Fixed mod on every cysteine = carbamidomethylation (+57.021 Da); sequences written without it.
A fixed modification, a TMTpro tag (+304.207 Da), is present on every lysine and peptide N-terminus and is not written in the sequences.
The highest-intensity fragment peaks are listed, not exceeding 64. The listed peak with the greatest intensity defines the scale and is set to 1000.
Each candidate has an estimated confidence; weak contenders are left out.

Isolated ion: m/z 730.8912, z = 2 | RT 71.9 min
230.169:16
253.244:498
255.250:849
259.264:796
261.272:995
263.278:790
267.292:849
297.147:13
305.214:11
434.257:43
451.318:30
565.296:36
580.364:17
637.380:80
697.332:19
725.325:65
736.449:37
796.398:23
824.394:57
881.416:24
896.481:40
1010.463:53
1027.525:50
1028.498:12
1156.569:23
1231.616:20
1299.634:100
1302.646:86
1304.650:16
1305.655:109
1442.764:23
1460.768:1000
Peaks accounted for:
| m/z | ion |
|---|---|
| 451.318 | y1 +K |
| 580.364 | y2 +E |
| 637.380 | y3 +G |
| 736.449 | y4 +V |
| 896.481 | y5 +C |
| 1027.525 | y6 +M |
| 434.257 | b1 +E |
| 565.296 | b2 +M |
| 725.325 | b3 +C |
| 824.394 | b4 +V |
| 881.416 | b5 +G |
| 1010.463 | b6 +E |
| 697.332 | a3 |
| 796.398 | a4 |
| 1460.768 | p |
| 305.214 | whole tag |
Top hit: EMCVGEK (highly likely, 90%)
Calculated mass: 1459.7660 Da
Precursor mass error: +1.3 ppm
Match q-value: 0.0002
Protein's organism: Cricetulus griseus
Observed mass: 1459.768 Da
Order not fixed by the main ion series: none

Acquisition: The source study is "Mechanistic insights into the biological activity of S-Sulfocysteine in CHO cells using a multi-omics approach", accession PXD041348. The sample analysed here came from Cricetulus griseus. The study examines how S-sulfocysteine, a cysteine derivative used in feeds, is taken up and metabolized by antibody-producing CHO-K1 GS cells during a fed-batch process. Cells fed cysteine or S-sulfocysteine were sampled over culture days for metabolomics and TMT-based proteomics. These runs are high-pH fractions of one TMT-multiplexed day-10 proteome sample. Sample conditions: run type: fraction series; strain: CHO-K1 GS; material: cells; extract: tryptic peptides, high pH reversed-phase fraction; fraction: fraction 2. The peptides result from digestion with trypsin. The instrument in this experiment was timsTOF Pro.